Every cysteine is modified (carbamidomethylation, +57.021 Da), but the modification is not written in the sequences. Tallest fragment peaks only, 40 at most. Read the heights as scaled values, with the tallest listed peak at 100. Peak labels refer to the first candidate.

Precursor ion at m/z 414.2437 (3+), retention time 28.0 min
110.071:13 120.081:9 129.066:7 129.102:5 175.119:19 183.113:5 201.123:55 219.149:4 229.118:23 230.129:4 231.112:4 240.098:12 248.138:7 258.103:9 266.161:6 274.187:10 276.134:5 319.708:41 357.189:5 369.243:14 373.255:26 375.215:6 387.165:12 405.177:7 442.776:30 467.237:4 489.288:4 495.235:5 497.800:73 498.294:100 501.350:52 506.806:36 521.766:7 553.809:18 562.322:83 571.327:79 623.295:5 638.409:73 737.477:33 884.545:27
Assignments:
ion	m/z
y1 +R	175.119
y2 +V	274.187
y3 +V	373.255
y4 +K	501.350
y5 +H	638.409
y5^2+	319.708
y6 +V	737.477
y6^2+	369.243
y7 +F	884.545
y7^2+	442.776
y8^2+ +Q	506.806
y9^2+ +E	571.327
b2 +VE	229.118
y8-NH3^2+	498.294
y9-H2O^2+	562.322
a2	201.123
internal QF-CO	248.138
internal HK	266.161
internal QF	276.134
internal EQF-H2O	387.165
internal EQF	405.177
imm. H	110.071
imm. F	120.081
Leading candidate: VEQFVHKVVR (99%)
Molecular formula: C57H93N17O14; Calculated mass: 1239.7088 Da; Precursor error: +0.4 ppm; Intensity explained: 81%; Source protein: Cytoplasmic phosphatidylinositol transfer protein 1 (PITPNC1, Q9UKF7); Precursor neutral mass: 1239.709 Da; Residues the ladder does not order: none

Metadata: The sample was sourced from Homo sapiens. Enzymatic digestion was performed using trypsin. Fragmentation mode: HCD.